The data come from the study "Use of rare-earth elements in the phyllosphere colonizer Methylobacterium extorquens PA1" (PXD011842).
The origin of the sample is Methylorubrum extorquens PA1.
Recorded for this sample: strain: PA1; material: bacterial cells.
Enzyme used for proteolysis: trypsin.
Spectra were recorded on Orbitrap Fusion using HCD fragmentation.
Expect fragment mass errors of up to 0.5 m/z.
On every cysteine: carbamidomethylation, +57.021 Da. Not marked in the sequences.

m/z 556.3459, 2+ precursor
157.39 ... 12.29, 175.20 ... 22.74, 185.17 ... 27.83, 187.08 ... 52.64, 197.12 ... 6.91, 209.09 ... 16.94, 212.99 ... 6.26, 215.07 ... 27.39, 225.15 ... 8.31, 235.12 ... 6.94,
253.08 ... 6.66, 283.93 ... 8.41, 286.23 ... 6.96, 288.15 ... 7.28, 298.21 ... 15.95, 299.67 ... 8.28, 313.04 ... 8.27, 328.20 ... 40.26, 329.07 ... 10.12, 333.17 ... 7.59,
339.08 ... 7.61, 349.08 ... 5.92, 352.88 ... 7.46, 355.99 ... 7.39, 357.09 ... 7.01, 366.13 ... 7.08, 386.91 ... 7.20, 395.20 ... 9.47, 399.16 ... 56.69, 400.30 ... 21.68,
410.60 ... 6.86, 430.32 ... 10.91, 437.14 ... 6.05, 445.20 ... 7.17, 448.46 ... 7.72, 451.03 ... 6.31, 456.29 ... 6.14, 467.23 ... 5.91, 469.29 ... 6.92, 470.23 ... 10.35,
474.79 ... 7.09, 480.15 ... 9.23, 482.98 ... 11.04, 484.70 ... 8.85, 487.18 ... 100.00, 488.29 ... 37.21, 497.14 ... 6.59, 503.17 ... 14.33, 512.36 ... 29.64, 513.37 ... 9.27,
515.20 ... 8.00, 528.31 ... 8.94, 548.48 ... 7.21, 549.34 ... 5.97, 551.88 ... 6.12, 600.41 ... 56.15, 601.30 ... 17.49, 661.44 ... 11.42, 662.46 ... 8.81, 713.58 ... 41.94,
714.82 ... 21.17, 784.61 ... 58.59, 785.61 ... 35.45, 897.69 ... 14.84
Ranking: {"DVIALLGAALR": "very strong"}
Calculated mass: 1110.6761 Da; Explained intensity: 62%; Backbone bonds with an ion: 8 of 10; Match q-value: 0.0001
Fragment assignments: 487.18 (y5), 784.61 (y8), 399.16 (b4), 600.41 (y6), 187.08 (a2), 713.58 (y7), 328.20 (b3), 488.29 (y5 isotope), 785.61 (y8 isotope), 512.36 (b5), 215.07 (b2), 175.20 (y1), 400.30 (b4 isotope), 601.30 (y6 isotope), 897.69 (y9), 430.32 (y4), 470.23 (y5-NH3), 513.37 (b5 isotope), 288.15 (y2), 197.12 (b2-H2O)